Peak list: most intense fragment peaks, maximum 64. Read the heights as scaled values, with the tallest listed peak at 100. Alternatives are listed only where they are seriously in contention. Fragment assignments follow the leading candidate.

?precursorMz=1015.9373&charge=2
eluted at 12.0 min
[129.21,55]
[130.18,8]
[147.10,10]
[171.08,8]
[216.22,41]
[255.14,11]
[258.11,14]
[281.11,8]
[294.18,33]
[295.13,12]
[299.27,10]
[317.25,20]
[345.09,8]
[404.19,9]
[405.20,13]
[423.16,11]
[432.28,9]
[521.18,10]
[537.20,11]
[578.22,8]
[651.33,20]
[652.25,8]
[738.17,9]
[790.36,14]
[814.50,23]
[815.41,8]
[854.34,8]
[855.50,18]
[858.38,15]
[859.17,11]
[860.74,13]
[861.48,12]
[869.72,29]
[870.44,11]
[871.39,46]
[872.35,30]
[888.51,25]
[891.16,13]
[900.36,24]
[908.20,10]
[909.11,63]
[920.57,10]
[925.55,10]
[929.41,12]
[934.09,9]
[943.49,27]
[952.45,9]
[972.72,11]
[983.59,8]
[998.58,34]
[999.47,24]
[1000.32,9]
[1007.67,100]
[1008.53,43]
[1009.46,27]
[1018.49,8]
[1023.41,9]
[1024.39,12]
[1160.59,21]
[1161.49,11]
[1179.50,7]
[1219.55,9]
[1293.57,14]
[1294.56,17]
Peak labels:
147.10  y1 +K
294.18  y2 +F
423.16  y3 +E
537.20  y4 +N
651.33  y5 +N
871.39  y7 +GY
1008.53  y8 +H
1179.50  y10 +GN
1293.57  y12 +GG
972.72  y18^2+
216.22  b2 +SK
317.25  b3 +T
404.19  b4 +S
578.22  b6 +SS
1023.41  b11
1160.59  b12 +H
129.21  y1-18
1219.55  y11-17
299.27  b3-18
814.50  y6 or y15^2+
652.25  y5 M+1
872.35  y7 M+1
1009.46  y8 M+1
1161.49  b12 M+1
Candidate: SKTSSSC[Carbamidomethyl]GGGNHGYNNEFK, probability 99%
Modified residues: carbamidomethylation on C7; Chemical formula: C82H123N27O32S; Intensity explained: 42%; Precursor neutral mass: 2029.860 Da; Order taken from the database: G10-N11, G13-Y14

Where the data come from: The origin of the sample is Sus scrofa domesticus. Recorded for this sample: strain: Duroc; material: seminal plasma extracellular vesicles; method: nano-LC C18, Orbitrap Fusion Lumos, positive mode, data-dependent acquisition. The proteins underwent trypsin digestion. Dissociation method: HCD. Fragments were measured at unit resolution, so match them within 0.5 m/z.